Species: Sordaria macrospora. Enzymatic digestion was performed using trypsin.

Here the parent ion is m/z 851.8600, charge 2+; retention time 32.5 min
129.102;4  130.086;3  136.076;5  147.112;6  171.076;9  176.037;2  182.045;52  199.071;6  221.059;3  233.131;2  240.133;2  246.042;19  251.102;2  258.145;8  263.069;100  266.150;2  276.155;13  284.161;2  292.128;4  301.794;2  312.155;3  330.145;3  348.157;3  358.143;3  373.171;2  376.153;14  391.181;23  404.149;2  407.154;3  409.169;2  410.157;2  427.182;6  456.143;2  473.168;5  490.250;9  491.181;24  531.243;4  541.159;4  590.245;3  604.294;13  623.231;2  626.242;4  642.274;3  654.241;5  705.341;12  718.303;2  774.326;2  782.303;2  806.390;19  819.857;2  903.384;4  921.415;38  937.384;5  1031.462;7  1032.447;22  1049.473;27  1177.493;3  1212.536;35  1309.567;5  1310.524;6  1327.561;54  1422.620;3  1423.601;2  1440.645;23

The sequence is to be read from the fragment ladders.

For the precursor at m/z 851.8600 in charge state 2+, the neutral mass is 1701.705 Da.

y ladder from the C-terminus, baseline water + proton = 19.018:
y1 147.112: +128.094 = K
y2 276.155: +129.043 = E
y3 391.181: +115.026 = D
y4 490.250: +99.069 = V
y5 604.294: +114.044 = N
y6 705.341: +101.047 = T
y7 806.390: +101.049 = T
y8 921.415: +115.025 = D
y9 1049.473: +128.058 = Q
y10 1212.536: +163.063 = Y
y11 1327.561: +115.025 = D
y12 1440.645: +113.084 = L/I
Delta mass, final y ion to intact peptide (MH+): 262.07 = a gap that may be D + M(+15.99), or M + M (this step gives no order)

The b ions, taken from the N-terminus, build up from a proton (1.007):
b2 263.069: +262.062 = a gap that may be D + M(+15.99), or M + M (this step gives no order)
b3 376.153: +113.084 = L/I
b4 491.181: +115.028 = D
b5 654.241: +163.060 = Y
b6 782.303: +128.062 = Q

The steps fix [262.062]LDYQDTTNVDEK, where a mass stands for residues that they leave open. I and L are not distinguished.

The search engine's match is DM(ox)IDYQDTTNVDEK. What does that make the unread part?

262.062 Da is DM(ox), whose residues add up to 262.062.
The peptide's calculated mass is 1701.704 Da.

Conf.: 0.99
Peaks accounted for: 129.102 -> y1-18 | 130.086 -> y1-17 | 136.076 -> Imm-Y | 147.112 -> y1 | 199.071 -> b2-64 | 258.145 -> y2-18 | 263.069 -> b2 | 276.155 -> y2 | 292.128 -> internal YQ | 312.155 -> b3-64 | 348.157 -> a3 | 358.143 -> b3-18 | 373.171 -> y3-18 | 376.153 -> b3 | 391.181 -> y3 | 407.154 -> internal DYQ | 427.182 -> b4-64 | 473.168 -> b4-18 | 490.250 -> y4 | 491.181 -> b4 | 590.245 -> b5-64 | 604.294 -> y5 | 654.241 -> b5 | 705.341 -> y6 | 718.303 -> b6-64 | 782.303 -> b6 | 806.390 -> y7 | 819.857 -> precursor-64^2+ | 921.415 -> y8 | 1031.462 -> y9-18 | 1032.447 -> y9-17 | 1049.473 -> y9 | 1212.536 -> y10 | 1327.561 -> y11 | 1440.645 -> y12